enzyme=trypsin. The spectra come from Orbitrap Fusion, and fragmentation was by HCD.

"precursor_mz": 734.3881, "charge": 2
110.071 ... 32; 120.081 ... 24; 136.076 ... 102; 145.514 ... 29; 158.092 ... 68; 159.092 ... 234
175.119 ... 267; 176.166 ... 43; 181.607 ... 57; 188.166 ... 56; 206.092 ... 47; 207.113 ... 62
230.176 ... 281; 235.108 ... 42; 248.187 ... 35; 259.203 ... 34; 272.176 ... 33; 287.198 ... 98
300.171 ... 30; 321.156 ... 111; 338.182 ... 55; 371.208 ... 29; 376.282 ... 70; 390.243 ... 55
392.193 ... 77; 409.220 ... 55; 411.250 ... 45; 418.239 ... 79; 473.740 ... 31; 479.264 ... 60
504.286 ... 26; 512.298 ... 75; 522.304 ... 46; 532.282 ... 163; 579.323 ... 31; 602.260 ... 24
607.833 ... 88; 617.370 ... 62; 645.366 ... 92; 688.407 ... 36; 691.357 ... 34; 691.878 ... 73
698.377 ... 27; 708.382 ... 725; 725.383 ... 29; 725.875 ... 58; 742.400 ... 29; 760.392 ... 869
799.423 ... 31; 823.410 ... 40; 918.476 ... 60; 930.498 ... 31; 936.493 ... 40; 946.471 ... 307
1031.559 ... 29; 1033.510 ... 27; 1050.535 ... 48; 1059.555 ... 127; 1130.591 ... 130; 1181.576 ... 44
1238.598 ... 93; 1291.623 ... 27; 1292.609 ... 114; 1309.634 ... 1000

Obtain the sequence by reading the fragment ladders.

Precursor: m/z 734.3881; charge: 2+; neutral mass: 1466.762 Da.

y fragments, read from the C-terminus, starting with one water and one proton (19.018):
y1 175.119: +156.101 = R
y2 338.182: +163.063 = Y
y3 409.220: +71.038 = A
y4 522.304: +113.084 = L/I
y5 708.382: +186.078 = W
y6 823.410: +115.028 = D
y7 936.493: +113.083 = L/I
y8 1050.535: +114.042 = N
y9 1181.576: +131.041 = M
From the last y ion up to MH+: 286.19 = G with the terminal +229.16

b fragments, read from the N-terminus, starting with one proton (1.007):
b2 418.239: +417.232 = possibly G + M, or S + T, after taking off the terminal +229.16
b3 532.282: +114.043 = N
b4 645.366: +113.084 = L/I
b5 760.392: +115.026 = D
b6 946.471: +186.079 = W
b7 1059.555: +113.084 = L/I
b8 1130.591: +71.036 = A
MH+ minus water minus the last b ion: 319.17 = possibly R + Y

The spectrum is assigned to [+229.1629]-GMNLDWLAYR, calculated mass 1466.754 Da. The ladders do not distinguish L from I.

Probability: 0.99
Marked peaks: y1 at 175.119, y2 at 338.182, y3 at 409.220, y4 at 522.304, y5 at 708.382, y6 at 823.410, y7 at 936.493, y8 at 1050.535, y9 at 1181.576, b2 at 418.239, b3 at 532.282, b4 at 645.366, b5 at 760.392, b6 at 946.471, b7 at 1059.555, b8 at 1130.591, y1-NH3 at 158.092, y2-NH3 at 321.156, y3-NH3 at 392.193, y5-NH3 at 691.357, y7-H2O at 918.476, y8-NH3 at 1033.510, a3 at 504.286, a7 at 1031.559, precursor-H2O++ at 725.383, precursor-NH3++ at 725.875, AY-CO internal at 207.113, AY internal at 235.108, WL-CO internal at 272.176, WL internal at 300.171, WLA internal at 371.208, imm(Y) at 136.076, imm(W) at 159.092